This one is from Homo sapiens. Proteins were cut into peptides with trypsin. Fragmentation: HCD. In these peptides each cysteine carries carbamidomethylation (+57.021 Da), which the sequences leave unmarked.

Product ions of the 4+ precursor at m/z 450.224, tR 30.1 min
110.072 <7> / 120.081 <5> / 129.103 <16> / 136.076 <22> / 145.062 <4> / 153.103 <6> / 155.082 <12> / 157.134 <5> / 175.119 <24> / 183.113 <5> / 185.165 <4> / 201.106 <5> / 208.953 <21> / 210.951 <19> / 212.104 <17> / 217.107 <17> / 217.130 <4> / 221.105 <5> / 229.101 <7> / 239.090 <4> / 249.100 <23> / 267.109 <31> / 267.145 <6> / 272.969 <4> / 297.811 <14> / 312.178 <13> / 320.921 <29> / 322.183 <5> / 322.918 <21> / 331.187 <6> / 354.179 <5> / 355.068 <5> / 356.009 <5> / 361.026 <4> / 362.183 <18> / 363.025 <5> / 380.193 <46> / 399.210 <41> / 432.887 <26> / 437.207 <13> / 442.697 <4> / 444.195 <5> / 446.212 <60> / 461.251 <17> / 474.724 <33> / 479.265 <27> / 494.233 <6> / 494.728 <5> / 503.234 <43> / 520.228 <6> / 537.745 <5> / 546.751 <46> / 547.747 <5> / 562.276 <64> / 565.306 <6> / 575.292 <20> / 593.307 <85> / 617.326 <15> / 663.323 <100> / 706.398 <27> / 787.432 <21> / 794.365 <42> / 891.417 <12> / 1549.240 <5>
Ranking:
- EHLVNISGGPMTYSHR	99%
Chemical formula: C77H120N24O24S; Share of listed intensity explained: 75%; Bonds covered: 14 of 15; Protein's organism: Homo sapiens; Precursor neutral mass: 1796.867 Da; Stretches of unproven order: E1-H2
Explained peaks: 175.119 (y1); 312.178 (y2); 399.210 (y3); 562.276 (y4); 663.323 (y5); 794.365 (y6); 891.417 (y7); 446.212 (y7(2+)); 297.811 (y7(3+)); 474.724 (y8(2+)); 503.234 (y9(2+)); 546.751 (y10(2+)); 267.109 (b2); 380.193 (b3); 479.265 (b4); 593.307 (b5); 706.398 (b6); 437.207 (y7-H2O(2+)); 494.233 (y9-H2O(2+)); 537.745 (y10-H2O(2+)); 249.100 (b2-H2O); 362.183 (b3-H2O); 461.251 (b4-H2O); 575.292 (b5-H2O); 145.062 (int. SG); 155.082 (int. GP); 201.106 (int. PM-CO); 212.104 (int. GGP); 229.101 (int. PM); 110.072 (imm(H)); 136.076 (imm(Y))